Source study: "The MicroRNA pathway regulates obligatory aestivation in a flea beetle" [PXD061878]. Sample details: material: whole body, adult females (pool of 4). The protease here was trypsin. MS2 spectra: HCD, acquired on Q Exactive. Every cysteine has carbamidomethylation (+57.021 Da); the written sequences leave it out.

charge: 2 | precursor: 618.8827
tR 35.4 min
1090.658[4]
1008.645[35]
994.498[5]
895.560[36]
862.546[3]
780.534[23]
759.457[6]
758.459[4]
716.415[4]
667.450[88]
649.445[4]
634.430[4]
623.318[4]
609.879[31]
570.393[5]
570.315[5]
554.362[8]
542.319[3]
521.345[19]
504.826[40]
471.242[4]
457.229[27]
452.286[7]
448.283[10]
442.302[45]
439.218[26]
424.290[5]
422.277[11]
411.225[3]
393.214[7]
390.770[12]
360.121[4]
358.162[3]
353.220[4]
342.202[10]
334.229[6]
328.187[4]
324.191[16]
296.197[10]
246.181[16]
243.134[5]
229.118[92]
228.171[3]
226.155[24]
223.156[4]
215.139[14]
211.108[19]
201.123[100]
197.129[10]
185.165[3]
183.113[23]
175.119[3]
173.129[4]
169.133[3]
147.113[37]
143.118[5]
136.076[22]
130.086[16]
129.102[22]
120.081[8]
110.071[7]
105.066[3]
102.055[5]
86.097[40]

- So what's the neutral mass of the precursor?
  That works out to 1235.751 Da: (m/z − 1.00728) × 2.

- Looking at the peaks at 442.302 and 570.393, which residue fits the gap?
  For a gap of 128.091, the match is lysine (K), with residue mass 128.095.

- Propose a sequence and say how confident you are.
  1. EVLDLPKPVVK [0.99]

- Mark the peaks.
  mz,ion
86.097,imm L/I
102.055,a1
129.102,y1-H2O
130.086,y1-NH3
147.113,y1
169.133,internal PV-CO
197.129,internal PV
201.123,a2
211.108,b2-H2O
226.155,internal PK
228.171,y2-H2O
229.118,b2
246.181,y2
296.197,internal PVV
324.191,b3-H2O
328.187,internal VLD
334.229,y6++
342.202,b3
390.770,y7++
422.277,internal PKPV
424.290,y4-H2O
439.218,b4-H2O
442.302,y4
448.283,y8++
457.229,b4
504.826,y9++
521.345,internal PKPVV
542.319,a5
554.362,y10++
570.315,b5
570.393,y5
609.879,prec-H2O++
667.450,y6
780.534,y7
895.560,y8
1008.645,y9
1090.658,b10

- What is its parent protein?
  Fatty acid synthase (PSYICH_LOCUS15116, A0A9P0DBQ1), residues 977 to 987.

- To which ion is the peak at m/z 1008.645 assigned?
  The identity of the m/z 1008.645 peak is y9: the last 9 residues (LDLPKPVVK), charge 1+.